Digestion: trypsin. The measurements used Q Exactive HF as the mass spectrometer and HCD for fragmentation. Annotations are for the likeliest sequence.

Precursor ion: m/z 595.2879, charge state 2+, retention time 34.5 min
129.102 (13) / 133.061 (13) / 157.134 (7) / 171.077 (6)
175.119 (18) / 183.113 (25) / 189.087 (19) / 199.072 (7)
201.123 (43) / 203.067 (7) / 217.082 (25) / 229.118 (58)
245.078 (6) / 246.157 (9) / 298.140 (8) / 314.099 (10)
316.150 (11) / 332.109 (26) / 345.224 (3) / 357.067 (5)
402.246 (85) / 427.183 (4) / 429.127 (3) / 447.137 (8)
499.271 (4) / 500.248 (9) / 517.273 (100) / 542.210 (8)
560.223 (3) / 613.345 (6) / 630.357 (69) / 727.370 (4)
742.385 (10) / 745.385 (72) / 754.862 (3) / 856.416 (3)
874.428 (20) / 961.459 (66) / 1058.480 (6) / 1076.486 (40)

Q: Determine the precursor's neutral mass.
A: First m/z − 1.00728, then × 2: 1188.561 Da.

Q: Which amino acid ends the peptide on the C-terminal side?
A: Arginine, R.

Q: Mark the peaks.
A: 175.12 [y1] | 246.16 [y2] | 345.22 [y3] | 402.25 [y4] | 517.27 [y5] | 630.36 [y6] | 745.39 [y7] | 874.43 [y8] | 961.46 [y9] | 1076.49 [y10] | 229.12 [b2] | 316.15 [b3] | 560.22 [b5] | 500.25 [y5-NH3] | 727.37 [y7-H2O] | 856.42 [y8-H2O] | 1058.48 [y10-H2O] | 298.14 [b3-H2O] | 427.18 [b4-H2O] | 542.21 [b5-H2O] | 201.12 [a2] | 189.09 [SE-CO internal] | 199.07 [SE-H2O internal] | 203.07 [DS internal] | 217.08 [SE internal] | 245.08 [ED internal] | 314.10 [DSE-H2O internal] | 332.11 [DSE internal] | 447.14 [DSED internal]

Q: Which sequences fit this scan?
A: LDSEDLN(deam)GVAR
Match probability: 99%

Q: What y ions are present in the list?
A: y1, y2, y3, y4, y5, y6, y7, y8, y9 and y10.

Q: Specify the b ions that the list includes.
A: b2, b3 and b5.

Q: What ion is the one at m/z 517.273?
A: m/z 517.273, ion y5, the last 5 residues (NGVAR), charge 1+.